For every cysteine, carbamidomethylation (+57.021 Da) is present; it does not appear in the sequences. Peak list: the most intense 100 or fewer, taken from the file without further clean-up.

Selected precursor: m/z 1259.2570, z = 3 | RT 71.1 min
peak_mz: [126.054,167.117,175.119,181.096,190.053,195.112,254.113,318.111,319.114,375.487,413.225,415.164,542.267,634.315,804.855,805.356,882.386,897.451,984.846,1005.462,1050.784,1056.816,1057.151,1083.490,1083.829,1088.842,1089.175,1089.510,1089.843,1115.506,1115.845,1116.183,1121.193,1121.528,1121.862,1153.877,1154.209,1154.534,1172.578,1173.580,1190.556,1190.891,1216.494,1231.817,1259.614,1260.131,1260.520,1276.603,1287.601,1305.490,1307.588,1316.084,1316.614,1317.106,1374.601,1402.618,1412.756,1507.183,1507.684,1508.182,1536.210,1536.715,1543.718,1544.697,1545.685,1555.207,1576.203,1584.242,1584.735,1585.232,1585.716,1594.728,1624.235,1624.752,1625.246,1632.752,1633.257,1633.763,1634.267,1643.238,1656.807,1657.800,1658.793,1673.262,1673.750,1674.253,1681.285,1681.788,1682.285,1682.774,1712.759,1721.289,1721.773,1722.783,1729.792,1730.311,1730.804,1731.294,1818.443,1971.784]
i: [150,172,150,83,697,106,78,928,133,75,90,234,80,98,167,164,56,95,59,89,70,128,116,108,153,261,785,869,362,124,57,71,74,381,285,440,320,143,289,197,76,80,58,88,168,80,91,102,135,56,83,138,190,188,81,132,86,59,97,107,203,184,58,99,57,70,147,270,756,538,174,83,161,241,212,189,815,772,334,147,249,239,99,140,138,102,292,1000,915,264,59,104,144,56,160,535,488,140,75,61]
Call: [Acetyl]-M[Oxidation]QPPPPGPLGDCLRDWEDLQQDFQNIQETHR 90%
Modified residues: acetylation on the N-terminus and oxidation on M1 | Formula: C162H243N47O54S2 | Mass error: +8.9 ppm | Share of listed intensity explained: 40% | Protein: Transmembrane protein 120A (TMEM120A, Q9BXJ8) | Residues: 1-31 | Neutral mass: 3774.749 Da | Stretches of unproven order: P6-G7, P8-D18, F23-Q24, N25-Q27, T29-H30
Ion assignments:
mz,ion
175.119,y1+
190.053,b1+
254.113,b2-CH4SO+
318.111,b2+
319.114,b2+ M+1
413.225,y3+
415.164,b3+
542.267,y4+
897.451,y7+
1121.193,y28+++
1172.578,y9+
1173.580,y9+ M+1
1287.601,y10+
1307.588,y20-NH3++
1507.183,y24++
1507.684,y24++ M+1
1508.182,y24++ M+2
1543.718,y12+
1544.697,b26-H2O++
1584.242,y26++
1584.735,y26++ M+1
1585.232,y26++ M+2
1624.235,y27-NH3++
1632.752,y27++
1656.807,y13+
1657.800,y13+ M+1
1658.793,y13+ M+2
1681.285,y28++
1681.788,y28++ M+1
1682.285,y28++ M+2
1682.774,y28++ M+3
1721.289,y29-NH3++

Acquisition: Sampled organism(s): Homo sapiens. Peptides were generated by digestion with trypsin. Fragmentation was done with HCD.